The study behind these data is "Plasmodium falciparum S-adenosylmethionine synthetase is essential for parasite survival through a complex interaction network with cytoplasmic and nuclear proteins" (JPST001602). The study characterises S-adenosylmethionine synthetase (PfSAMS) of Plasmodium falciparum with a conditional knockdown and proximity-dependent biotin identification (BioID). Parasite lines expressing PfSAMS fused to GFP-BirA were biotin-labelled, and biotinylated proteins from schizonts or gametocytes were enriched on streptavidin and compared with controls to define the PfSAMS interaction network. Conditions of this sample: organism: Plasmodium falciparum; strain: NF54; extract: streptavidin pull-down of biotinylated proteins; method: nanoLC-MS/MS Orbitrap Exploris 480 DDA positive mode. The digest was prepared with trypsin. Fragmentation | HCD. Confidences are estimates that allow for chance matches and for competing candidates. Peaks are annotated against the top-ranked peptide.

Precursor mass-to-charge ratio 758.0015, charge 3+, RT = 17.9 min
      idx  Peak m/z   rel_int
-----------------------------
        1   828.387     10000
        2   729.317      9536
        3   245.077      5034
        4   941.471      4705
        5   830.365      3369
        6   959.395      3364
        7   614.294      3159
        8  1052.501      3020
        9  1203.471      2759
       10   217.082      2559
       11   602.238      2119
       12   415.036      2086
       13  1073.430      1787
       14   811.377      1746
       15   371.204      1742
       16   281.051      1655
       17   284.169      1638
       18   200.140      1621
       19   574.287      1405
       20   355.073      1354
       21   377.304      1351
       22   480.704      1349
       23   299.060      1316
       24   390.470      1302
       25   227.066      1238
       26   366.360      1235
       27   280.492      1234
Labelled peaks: 284.169: y2 +HK, 371.204: y3 +S, 614.294: y5 +EN, 729.317: y6 +D, 828.387: y7 +V, 941.471: y8 +L, 245.077: b2 +DE, 830.365: b7, 959.395: b8 +E, 1203.471: b10 +ED, 602.238: b10²⁺, 1052.501: y9-NH3, 227.066: b2-H2O, 217.082: a2, 200.140: internal-AK
Sequence: DEAKEEQEEDQLVDENSHK (almost certain)
Elemental formula: C91H142N26O42
Theoretical neutral mass: 2270.9775 Da
Mass error: +2.3 ppm
Matched intensity: 76%
Observed mass: 2270.983 Da